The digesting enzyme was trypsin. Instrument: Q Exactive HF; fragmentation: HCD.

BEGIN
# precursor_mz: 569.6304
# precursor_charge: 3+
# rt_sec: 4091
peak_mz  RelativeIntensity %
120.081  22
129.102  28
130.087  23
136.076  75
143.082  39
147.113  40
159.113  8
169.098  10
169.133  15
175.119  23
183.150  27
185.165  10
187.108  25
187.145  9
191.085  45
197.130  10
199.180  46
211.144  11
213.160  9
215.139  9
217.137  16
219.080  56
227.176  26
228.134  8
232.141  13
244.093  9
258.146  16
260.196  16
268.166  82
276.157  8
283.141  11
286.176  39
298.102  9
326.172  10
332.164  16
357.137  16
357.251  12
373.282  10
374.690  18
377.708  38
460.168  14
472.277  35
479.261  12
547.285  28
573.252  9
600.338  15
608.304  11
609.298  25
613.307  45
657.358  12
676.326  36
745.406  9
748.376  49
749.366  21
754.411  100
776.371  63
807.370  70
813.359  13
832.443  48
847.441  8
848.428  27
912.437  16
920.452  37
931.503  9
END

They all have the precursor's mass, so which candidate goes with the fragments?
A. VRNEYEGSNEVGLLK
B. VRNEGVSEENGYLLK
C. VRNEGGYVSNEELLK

VRNEGGYVSNEELLK, option C.

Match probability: 99%
Fragment matches: b2-NH3^2 = 120.08, y1-H2O = 129.10, y1-NH3 = 130.09, imm Y = 136.08, y1 = 147.11, y3^2 = 187.15, int EGG = 244.09, y2 = 260.20, y3 = 373.28, int SNEE = 460.17, b6 = 613.31, y6 = 745.41, a7 = 748.38, b7 = 776.37, y7 = 832.44, y8 = 931.50